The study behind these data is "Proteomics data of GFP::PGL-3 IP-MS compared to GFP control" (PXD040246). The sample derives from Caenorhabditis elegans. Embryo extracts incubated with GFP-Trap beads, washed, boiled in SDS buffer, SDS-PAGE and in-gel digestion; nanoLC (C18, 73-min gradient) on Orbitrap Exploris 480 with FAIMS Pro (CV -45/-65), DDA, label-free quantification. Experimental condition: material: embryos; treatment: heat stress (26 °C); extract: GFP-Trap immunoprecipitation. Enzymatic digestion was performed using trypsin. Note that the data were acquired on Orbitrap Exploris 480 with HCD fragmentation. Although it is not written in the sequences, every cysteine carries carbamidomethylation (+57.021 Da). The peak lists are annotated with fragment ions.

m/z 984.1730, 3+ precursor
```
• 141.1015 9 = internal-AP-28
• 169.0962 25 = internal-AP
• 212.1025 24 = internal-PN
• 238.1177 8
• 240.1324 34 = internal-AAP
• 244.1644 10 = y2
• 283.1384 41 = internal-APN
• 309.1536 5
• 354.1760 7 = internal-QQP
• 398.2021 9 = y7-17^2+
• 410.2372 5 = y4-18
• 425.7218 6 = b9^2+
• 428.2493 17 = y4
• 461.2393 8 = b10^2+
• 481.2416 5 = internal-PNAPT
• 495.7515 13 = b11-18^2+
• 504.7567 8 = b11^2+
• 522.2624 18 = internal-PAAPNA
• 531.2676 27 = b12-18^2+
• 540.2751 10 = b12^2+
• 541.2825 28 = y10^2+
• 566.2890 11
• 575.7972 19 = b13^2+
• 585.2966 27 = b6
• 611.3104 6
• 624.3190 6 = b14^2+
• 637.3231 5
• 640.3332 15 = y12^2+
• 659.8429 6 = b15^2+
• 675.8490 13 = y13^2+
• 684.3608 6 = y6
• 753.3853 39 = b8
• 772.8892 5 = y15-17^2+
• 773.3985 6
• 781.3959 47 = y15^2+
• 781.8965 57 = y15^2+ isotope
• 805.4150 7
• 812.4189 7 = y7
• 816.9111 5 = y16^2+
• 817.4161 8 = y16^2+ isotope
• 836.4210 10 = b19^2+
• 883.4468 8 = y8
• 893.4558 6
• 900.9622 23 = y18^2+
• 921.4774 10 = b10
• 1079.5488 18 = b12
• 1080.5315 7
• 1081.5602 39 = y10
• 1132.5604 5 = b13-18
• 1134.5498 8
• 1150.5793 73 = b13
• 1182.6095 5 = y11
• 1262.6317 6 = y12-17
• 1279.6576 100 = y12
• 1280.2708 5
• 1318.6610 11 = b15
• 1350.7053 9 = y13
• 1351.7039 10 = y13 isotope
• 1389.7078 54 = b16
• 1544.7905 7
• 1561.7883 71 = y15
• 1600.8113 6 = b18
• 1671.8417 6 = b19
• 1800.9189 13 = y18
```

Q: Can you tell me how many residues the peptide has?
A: 31 residues in total.

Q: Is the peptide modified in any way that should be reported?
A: Negative.

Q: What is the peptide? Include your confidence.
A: KAQDAAPAPASAAPAAPNAPTPTAQQQPSPK
Probability: 99%

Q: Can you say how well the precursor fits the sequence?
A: The m/z should be 984.1721 in theory, so the error is +0.9 ppm.